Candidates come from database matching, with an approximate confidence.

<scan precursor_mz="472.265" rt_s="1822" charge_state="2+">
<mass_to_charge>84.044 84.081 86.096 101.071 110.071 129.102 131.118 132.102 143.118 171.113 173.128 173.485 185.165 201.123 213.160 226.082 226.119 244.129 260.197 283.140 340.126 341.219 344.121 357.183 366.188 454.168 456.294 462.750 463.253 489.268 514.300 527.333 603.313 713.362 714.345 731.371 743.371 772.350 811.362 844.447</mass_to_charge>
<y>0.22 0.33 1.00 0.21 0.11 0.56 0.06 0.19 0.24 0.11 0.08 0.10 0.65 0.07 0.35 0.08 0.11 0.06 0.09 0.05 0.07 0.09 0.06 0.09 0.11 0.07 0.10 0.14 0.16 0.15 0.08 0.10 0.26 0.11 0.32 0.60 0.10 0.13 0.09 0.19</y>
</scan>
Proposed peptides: {"VLQNGGDKL": "99%"}
PTMs: none; Calculated mass: 942.5134 Da; Bond coverage: 6 of 8; Taxon: Homo sapiens; Observed mass: 942.515 Da; Residues whose order the peaks leave open: G5-D7
Peak assignments: 86.096 = imm. L/I | 185.165 = a2 | 731.371 = y7 | 213.160 = b2 | 84.081 = imm. K-NH3 | 714.345 = y7-NH3 | 603.313 = y6 | 84.044 = imm. Q-NH3 | 101.071 = imm. Q | 132.102 = y1 | 844.447 = y8 | 489.268 = y5 | 713.362 = y7-H2O | 366.188 = y7++ | 260.197 = y2 | 357.183 = y7-H2O++ | 341.219 = b3 | 244.129 = internal-DK | 344.121 = internal-NGGD

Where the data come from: The origin of the sample is Homo sapiens. The sample: run type: fraction series; strain: SK-N-MC expressing HLA-A*02:01; material: cells; health: Ewing sarcoma; treatment: interferon gamma; dose: 100 IU/mL; time: 24 h; extract: HLA class I peptides (bb7.2 immunoprecipitation); fraction: 1. These peptides were analyzed without prior protease digestion. For these measurements the instrument was Orbitrap Fusion and fragmentation was done by HCD.